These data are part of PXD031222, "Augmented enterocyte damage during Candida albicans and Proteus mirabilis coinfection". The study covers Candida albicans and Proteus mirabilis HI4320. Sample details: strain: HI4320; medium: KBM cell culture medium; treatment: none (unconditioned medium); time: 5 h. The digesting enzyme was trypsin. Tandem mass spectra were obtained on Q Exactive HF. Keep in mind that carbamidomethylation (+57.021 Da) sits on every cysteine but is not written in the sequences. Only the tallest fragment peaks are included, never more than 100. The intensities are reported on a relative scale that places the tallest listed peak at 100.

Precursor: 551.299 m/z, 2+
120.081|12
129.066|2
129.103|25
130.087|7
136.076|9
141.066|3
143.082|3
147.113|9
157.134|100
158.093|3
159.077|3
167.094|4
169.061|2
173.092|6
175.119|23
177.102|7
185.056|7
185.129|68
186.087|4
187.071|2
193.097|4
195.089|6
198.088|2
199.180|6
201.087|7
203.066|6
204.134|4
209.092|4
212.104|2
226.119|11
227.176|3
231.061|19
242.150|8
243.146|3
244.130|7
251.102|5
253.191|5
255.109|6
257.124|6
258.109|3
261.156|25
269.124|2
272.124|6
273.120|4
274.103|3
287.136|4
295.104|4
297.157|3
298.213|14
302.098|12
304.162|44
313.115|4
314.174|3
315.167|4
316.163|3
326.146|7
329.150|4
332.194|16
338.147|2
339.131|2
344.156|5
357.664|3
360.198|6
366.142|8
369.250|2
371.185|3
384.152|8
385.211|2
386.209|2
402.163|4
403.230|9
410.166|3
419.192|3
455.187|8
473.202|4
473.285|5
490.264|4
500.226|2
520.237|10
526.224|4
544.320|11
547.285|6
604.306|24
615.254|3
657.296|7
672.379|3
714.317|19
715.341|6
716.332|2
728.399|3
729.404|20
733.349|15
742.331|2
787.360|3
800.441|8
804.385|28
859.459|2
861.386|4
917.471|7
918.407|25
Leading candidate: ALIAEGGSAANK - 0.99
Mods: none | Molecular formula: C46H80N14O17 | Monoisotopic mass: 1100.5826 Da | Matched intensity: 51% | Taxon: Proteus mirabilis
What each peak is:
- y1, 147.113
- y2, 261.156
- y3, 332.194
- y4, 403.230
- y5, 490.264
- y6, 547.285
- y7, 604.306
- y8, 733.349
- y9, 804.385
- y10, 917.471
- b2, 185.129
- b3, 298.213
- b4, 369.250
- y1-18, 129.103
- y1-17, 130.087
- y2-18, 243.146
- y2-17, 244.130
- y3-17, 315.167
- y8-18, 715.341
- y9-17, 787.360
- a2, 157.134
- int SA-18, 141.066
- int AA, 143.082
- int AN-28, 158.093
- int SA, 159.077
- int EG-18, 169.061
- int AE-28, 173.092
- int AN, 186.087
- int EG, 187.071
- int LI-28, 199.180
- int AE, 201.087
- int LI, 227.176
- int AAN, 257.124
- int AEG, 258.109
- int GGSA, 273.120
- int GSAA, 287.136
- int IAE, 314.174
- int SAAN, 344.156
Likely interfering peptide: DDAAGQAIANR [z=2] - y1 175.119, b2 231.061, b3 302.098, y3 360.198, y4 473.285, y5 544.320, y6 672.379, y7 729.404, y8 800.441